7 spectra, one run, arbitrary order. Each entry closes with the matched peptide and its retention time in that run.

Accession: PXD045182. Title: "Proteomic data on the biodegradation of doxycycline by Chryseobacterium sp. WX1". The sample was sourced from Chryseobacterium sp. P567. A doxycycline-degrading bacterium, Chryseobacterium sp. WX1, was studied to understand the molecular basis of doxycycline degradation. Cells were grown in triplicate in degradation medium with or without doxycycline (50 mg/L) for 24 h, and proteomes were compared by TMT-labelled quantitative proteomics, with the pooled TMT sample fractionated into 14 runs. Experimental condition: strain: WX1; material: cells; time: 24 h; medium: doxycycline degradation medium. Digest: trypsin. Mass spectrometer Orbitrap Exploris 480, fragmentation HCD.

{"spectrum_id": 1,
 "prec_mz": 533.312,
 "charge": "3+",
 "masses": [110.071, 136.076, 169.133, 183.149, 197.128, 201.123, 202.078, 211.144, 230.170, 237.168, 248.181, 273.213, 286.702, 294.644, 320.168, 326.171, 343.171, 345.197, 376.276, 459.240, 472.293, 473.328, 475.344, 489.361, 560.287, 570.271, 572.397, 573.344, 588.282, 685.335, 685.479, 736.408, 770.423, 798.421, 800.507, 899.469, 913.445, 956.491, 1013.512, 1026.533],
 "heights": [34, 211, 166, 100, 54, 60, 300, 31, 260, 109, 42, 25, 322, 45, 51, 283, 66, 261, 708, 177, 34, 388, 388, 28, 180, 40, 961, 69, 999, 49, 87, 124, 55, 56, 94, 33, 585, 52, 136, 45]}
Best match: (tmt)-N(deam)NEPIDLPVK(tmt), firm, 98%
Fragment ions:
169.133,int PV-CO
183.149,int PI-CO
197.128,int PV
211.144,int PI
230.170,tag ion
286.702,y3++
326.171,int PID
345.197,b1
376.276,y1
459.240,b2
475.344,y2
560.287,a3
570.271,b3-H2O
572.397,y3
588.282,b3
685.335,b4
685.479,y4
770.423,a5
798.421,b5
800.507,y5
913.445,b6
1026.533,b7
RT (min): 32.9

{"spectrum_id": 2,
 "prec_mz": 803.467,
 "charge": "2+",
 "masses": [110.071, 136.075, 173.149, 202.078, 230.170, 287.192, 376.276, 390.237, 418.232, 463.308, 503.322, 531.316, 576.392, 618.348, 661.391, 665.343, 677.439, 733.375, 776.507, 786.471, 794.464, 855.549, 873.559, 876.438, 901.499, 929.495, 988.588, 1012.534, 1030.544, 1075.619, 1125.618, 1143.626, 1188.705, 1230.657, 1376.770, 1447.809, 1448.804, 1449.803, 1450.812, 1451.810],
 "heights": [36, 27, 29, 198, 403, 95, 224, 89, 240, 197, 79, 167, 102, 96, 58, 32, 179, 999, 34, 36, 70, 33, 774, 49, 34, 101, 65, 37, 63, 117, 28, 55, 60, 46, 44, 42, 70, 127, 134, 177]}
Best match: (tmt)-GMISDPVTLSK(tmt), firm, 99%
Fragment ions:
230.170,tag ion
287.192,b1
376.276,y1
390.237,a2
418.232,b2
463.308,y2
503.322,a3
531.316,b3
576.392,y3
618.348,b4
677.439,y4
733.375,b5
776.507,y5
794.464,precursor-H2O++
855.549,y6-H2O
873.559,y6
901.499,a7
929.495,b7
988.588,y7
1012.534,b8-H2O
1030.544,b8
1075.619,y8
1125.618,b9-H2O
1143.626,b9
1188.705,y9
1230.657,b10
RT (min): 32.8

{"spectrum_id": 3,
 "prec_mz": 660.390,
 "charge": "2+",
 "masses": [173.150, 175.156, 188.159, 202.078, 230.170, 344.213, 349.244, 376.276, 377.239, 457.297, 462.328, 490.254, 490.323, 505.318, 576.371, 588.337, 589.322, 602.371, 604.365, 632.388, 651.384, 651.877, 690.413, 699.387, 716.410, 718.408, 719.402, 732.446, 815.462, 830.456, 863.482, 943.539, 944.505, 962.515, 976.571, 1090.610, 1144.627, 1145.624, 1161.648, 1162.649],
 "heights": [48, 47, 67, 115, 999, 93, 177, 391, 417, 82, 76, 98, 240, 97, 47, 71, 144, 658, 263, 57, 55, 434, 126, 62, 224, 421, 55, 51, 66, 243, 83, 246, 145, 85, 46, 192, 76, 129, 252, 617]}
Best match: (tmt)-FLNNPEK(tmt), firm, 99%
Fragment ions:
230.170,tag ion
349.244,a1
376.276,y1
377.239,b1
462.328,a2
490.323,b2
505.318,y2
576.371,a3
602.371,y3
604.365,b3
651.384,precursor-H2O++
651.877,precursor-NH3++
690.413,a4
699.387,y4-NH3
716.410,y4
718.408,b4
815.462,b5
830.456,y5
943.539,y6
944.505,b6
RT (min): 27.2

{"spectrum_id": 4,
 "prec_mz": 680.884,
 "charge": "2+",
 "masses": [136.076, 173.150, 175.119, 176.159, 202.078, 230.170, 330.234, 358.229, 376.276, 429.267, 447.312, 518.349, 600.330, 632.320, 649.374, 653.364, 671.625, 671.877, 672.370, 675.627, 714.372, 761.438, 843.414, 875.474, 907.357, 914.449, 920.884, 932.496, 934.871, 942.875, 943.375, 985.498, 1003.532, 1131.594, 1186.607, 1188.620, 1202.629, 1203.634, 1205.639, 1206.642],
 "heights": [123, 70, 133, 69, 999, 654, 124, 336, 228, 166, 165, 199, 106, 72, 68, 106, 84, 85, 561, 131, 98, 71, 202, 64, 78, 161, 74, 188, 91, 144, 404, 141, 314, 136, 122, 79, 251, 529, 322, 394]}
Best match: (tmt)-QAGNNEAAK(tmt), firm, 99%
Fragment ions:
230.170,tag ion
330.234,a1
358.229,b1
376.276,y1
429.267,b2
447.312,y2
518.349,y3
600.330,b4
671.877,precursor-H2O++
672.370,precursor-NH3++
714.372,b5
761.438,y5
843.414,b6
875.474,y6
914.449,b7
932.496,y7
985.498,b8
1003.532,y8
RT (min): 11.4

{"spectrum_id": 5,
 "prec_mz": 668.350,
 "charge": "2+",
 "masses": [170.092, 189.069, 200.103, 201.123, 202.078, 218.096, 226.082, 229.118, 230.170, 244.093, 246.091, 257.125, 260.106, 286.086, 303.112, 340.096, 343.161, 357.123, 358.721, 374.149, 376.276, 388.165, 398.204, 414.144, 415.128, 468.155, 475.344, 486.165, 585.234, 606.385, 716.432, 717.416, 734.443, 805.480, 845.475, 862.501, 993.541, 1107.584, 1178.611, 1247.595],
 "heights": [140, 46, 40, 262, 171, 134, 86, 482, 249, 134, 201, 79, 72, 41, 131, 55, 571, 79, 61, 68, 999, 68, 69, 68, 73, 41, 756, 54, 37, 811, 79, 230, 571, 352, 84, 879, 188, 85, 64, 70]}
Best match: VENMGAQMVK(tmt), firm, 99%
Fragment ions:
189.069,int MG
200.103,int AQ
201.123,a2
218.096,int NM-CO
226.082,int EN-H2O
229.118,b2
230.170,tag ion
244.093,int EN
246.091,int NM
257.125,int GAQ
260.106,int QM
303.112,int NMG
343.161,b3
374.149,int NMGA
376.276,y1
388.165,int MGAQ
475.344,y2
585.234,b6-NH3
606.385,y3
716.432,y4-H2O
717.416,y4-NH3
734.443,y4
805.480,y5
845.475,y6-NH3
862.501,y6
993.541,y7
1107.584,y8
RT (min): 20.8

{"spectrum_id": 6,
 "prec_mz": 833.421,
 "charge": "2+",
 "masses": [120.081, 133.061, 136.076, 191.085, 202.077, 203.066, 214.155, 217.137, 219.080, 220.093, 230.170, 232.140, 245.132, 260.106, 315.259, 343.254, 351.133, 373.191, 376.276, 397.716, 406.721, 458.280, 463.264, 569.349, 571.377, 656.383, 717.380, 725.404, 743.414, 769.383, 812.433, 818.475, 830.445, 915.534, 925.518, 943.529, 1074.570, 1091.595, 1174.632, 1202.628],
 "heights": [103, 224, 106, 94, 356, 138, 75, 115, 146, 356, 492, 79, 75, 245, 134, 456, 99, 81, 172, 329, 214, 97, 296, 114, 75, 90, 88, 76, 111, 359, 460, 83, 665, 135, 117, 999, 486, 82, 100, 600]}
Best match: (tmt)-IPESSSLMQIMSN, firm, 99%
Fragment ions:
133.061,y1
191.085,int MS-CO
203.066,y2-NH3
217.137,int LM-CO
219.080,int MS
220.093,y2
230.170,tag ion
245.132,int LM
260.106,int MQ
315.259,a1
343.254,b1
351.133,y3
373.191,int LMQ
569.349,b3
656.383,b4
725.404,b5-H2O
743.414,b5
812.433,b6-H2O
830.445,b6
915.534,a7
925.518,b7-H2O
943.529,b7
1074.570,b8
1174.632,a9
1202.628,b9
RT (min): 41.3

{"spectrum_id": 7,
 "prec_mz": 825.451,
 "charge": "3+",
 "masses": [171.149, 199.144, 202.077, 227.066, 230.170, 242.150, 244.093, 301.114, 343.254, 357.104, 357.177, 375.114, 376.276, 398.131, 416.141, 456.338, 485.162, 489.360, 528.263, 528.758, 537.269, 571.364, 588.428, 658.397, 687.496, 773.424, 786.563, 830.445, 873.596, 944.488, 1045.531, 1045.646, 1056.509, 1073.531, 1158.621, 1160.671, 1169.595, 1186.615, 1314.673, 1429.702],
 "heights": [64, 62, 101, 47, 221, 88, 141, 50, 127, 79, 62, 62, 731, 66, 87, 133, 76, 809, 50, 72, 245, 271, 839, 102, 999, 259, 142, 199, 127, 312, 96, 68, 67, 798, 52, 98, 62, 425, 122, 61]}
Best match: (tmt)-ILDSN(deam)GNELQDGDSVVVIK(tmt), firm, 99%
Fragment ions:
171.149,int VV-CO
199.144,int VV
230.170,tag ion
242.150,int LQ
244.093,int NE
301.114,int GNE
343.254,b1
357.177,int NEL
375.114,int DSN(deam)G
376.276,y1
416.141,int N(deam)GNE
456.338,b2
489.360,y2
571.364,b3
588.428,y3
658.397,b4
687.496,y4
773.424,b5
786.563,y5
830.445,b6
873.596,y6
944.488,b7
1045.531,a8
1045.646,y8
1056.509,b8-NH3
1073.531,b8
1158.621,a9
1160.671,y9
1169.595,b9-NH3
1186.615,b9
1314.673,b10
1429.702,b11
RT (min): 37.3